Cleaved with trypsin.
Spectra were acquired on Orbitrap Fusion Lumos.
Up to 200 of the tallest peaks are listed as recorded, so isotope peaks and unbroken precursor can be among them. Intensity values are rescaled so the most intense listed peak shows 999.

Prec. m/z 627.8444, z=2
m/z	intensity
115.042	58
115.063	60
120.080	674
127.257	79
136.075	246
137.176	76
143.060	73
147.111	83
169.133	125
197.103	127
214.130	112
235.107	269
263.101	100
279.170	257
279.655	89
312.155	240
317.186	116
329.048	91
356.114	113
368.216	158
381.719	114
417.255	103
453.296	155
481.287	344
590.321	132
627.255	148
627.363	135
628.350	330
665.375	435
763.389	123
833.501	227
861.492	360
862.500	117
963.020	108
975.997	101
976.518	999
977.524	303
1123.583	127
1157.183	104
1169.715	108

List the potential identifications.
- GRPGLPSPVDFL, probability 99%

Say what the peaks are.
{"279.17": "y2", "590.32": "y5", "214.13": "b2", "481.29": "b5", "665.38": "b7", "381.72": "b8(2+)", "861.49": "b9", "976.52": "b10", "1123.58": "b11", "197.10": "b2-NH3", "453.30": "a5", "833.50": "a9", "235.11": "int. DF-CO", "263.10": "int. DF", "312.16": "int. PVD", "120.08": "imm(F)", "862.50": "b9 M+1", "977.52": "b10 M+1"}